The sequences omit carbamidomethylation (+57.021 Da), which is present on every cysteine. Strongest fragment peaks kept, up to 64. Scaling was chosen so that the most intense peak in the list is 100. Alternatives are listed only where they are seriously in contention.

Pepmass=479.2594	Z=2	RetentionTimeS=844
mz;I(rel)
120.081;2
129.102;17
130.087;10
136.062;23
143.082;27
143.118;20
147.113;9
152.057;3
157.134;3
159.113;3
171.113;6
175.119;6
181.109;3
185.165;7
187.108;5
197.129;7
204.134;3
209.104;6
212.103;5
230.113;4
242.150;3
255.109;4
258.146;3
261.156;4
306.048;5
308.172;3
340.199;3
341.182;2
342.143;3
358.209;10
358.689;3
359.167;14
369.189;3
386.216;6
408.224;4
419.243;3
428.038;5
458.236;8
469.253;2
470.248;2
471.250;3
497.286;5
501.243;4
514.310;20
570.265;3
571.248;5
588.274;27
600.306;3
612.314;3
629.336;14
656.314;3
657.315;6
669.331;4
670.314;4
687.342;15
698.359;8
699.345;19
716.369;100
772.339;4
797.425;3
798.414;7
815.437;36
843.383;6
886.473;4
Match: AAVSDRPNK (near certain)
Mods: none; Chemical formula: C39H68N14O14; Theoretical neutral mass: 956.5039 Da; Observed mass: 956.504 Da
Fragment assignments: 147.113 is y1+; 261.156 is y2+; 358.209 is y3+; 514.310 is y4+; 629.336 is y5+; 716.369 is y6+; 358.689 is y6++; 815.437 is y7+; 408.224 is y7++; 886.473 is y8+; 143.082 is b2+; 242.150 is b3+; 600.306 is b6+; 129.102 is y1-H2O+; 130.087 is y1-NH3+; 340.199 is y3-H2O+; 341.182 is y3-NH3+; 497.286 is y4-NH3+; 612.314 is y5-NH3+; 698.359 is y6-H2O+; 699.345 is y6-NH3+; 797.425 is y7-H2O+; 798.414 is y7-NH3+; 143.118 is int(AV-CO); 159.113 is int(VS-CO); 171.113 is int(AV); 187.108 is int(VS); 212.103 is int(PN); 258.146 is int(AVS); 359.167 is int(SDR); 369.189 is int(DRP); 458.236 is int(VSDR)

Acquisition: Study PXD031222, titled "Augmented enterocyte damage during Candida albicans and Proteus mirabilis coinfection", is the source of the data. Organisms in this study: Candida albicans and Proteus mirabilis HI4320. Conditions of this sample: strain: HI4320; medium: KBM cell culture medium; treatment: none (unconditioned medium); time: 5 h. Protein cleavage by trypsin. Acquired on Q Exactive HF.